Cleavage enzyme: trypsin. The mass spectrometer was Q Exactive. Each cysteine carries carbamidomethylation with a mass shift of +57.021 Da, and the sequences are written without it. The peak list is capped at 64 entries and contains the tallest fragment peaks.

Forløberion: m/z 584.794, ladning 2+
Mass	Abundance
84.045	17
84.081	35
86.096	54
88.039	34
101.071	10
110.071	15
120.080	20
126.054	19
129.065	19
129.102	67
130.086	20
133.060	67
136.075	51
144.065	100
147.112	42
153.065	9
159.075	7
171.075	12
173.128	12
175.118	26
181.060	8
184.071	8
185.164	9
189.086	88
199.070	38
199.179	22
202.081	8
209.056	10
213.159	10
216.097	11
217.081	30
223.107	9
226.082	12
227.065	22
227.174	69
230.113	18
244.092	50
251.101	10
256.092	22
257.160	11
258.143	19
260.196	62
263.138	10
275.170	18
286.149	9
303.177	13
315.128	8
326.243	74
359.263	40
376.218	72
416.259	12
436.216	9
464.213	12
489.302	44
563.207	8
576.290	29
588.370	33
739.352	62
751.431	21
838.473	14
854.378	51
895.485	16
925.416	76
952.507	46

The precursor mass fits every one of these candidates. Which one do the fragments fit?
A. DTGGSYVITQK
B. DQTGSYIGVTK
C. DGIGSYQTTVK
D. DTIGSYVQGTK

The peptide is DTGGSYVITQK (A).

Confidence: 99%
Peak annotations: a(2) at 189.09, y(3) at 376.22, y(1)-H2O at 129.10, imm(L/I) at 86.10, imm(Y) at 136.08, y(9) at 952.51, y(4) at 489.30, y(1) at 147.11, b(2)-H2O at 199.07, imm(K-NH3) at 84.08, a(1) at 88.04, y(5) at 588.37, b(2) at 217.08, b(3)-H2O at 256.09, y(6) at 751.43, y(1)-NH3 at 130.09, y(2)-NH3 at 258.14, y(2) at 275.17, imm(Q-NH3) at 84.05, y(8) at 895.49, y(2)-H2O at 257.16, internal-TGG at 216.10, imm(Q) at 101.07, internal-GGS-H2O at 184.07, internal-GGS at 202.08, b(6)-H2O at 563.21